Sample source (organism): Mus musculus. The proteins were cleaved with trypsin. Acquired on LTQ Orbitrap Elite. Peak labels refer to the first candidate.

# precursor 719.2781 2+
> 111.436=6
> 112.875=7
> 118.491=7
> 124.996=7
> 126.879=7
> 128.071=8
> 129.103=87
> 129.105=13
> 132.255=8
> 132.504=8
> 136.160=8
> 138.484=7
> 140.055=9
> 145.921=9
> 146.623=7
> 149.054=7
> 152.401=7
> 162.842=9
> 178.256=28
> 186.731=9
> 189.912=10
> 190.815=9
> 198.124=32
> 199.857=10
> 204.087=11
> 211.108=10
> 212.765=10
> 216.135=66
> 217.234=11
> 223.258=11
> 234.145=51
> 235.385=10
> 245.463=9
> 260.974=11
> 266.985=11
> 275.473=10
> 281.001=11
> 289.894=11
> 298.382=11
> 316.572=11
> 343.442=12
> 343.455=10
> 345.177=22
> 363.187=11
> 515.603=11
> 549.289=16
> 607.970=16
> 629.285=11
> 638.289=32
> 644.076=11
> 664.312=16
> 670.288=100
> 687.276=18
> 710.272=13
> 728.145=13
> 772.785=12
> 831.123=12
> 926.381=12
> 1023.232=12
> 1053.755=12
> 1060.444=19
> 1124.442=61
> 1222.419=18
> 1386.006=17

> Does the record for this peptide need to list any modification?
Yes. On the peptide: phosphorylation on S3 and oxidation on M6.

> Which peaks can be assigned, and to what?
234.145 y2, 363.187 y3, 549.289 y5, 664.312 y6, 926.381 y8, 1222.419 y10, 216.135 b2, 129.103 y1-H2O, 345.177 y3-H2O, 1124.442 y10-H3PO4, 198.124 b2-H2O, 670.288 precursor-H3PO4²⁺, 687.276 precursor-CH4SO²⁺, 710.272 precursor-H2O²⁺

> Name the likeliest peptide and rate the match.
SKS[Phospho]EDM[Oxidation]DSVESK (confidence 98%)

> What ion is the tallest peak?
m/z 670.288 is labelled precursor-H3PO4²⁺, which refers to the whole peptide after loss of phosphoric acid.

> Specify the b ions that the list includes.
b2.

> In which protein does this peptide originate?
Activating transcription factor 7-interacting protein 1 (Atf7ip, Q7TT18), residues 591 to 602.